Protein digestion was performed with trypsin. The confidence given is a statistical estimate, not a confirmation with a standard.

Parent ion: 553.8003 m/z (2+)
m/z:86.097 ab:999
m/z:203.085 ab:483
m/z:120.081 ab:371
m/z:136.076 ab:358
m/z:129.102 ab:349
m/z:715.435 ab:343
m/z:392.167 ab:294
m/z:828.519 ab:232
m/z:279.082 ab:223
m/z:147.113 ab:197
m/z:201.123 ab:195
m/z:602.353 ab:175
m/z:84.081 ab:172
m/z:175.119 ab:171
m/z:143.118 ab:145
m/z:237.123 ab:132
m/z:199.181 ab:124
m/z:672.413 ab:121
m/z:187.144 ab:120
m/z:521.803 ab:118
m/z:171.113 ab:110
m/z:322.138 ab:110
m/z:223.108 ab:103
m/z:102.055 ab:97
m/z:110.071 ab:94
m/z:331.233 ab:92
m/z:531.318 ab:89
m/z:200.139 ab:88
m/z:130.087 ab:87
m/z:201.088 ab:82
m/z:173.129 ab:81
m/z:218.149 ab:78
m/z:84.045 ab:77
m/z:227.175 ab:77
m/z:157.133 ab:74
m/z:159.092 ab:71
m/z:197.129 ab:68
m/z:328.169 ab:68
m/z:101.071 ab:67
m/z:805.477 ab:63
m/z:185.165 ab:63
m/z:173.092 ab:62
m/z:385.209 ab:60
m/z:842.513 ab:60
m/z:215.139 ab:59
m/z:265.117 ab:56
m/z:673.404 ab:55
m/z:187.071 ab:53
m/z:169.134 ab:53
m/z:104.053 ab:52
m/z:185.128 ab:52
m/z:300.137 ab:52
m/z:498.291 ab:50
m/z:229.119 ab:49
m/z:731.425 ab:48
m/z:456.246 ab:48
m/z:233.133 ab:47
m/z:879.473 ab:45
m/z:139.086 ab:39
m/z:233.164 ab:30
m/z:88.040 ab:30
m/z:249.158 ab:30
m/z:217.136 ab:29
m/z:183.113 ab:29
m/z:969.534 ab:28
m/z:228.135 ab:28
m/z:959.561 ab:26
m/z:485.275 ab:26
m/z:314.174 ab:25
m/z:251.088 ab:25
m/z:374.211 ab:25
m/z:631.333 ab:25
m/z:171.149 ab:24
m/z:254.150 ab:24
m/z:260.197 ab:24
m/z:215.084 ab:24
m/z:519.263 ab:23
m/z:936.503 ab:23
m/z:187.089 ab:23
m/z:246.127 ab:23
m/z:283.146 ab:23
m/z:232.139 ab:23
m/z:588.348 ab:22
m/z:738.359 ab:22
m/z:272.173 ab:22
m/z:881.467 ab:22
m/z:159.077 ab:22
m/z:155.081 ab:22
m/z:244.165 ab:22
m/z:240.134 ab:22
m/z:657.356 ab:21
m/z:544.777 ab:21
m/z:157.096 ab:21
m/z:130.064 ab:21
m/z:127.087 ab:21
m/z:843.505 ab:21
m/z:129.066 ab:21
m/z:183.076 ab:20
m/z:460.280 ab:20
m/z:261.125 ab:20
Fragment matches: 84.045 imm(E-H2O) | 84.081 imm(K-NH3) | 86.097 imm(L/I) | 102.055 imm(E) | 104.053 imm(M) | 129.102 y1-H2O | 130.087 y1-NH3 | 147.113 y1 | 200.139 y2-H2O | 201.123 y2-NH3 | 215.084 b2-CH4SO | 218.149 y2 | 251.088 a2 | 279.082 b2 | 314.174 internal-AEL | 328.169 b3-CH4SO | 331.233 y3 | 385.209 internal-LAAE | 392.167 b3 | 460.280 y4 | 521.803 precursor-CH4SO²⁺ | 531.318 y5 | 602.353 y6 | 715.435 y7 | 828.519 y8 | 959.561 y9
Suggested sequence: M(ox)MLLAAELAK (toss-up, 45%); else M(ox)MILAAELAK (toss-up, 45%)
Observed mass: 1105.586 Da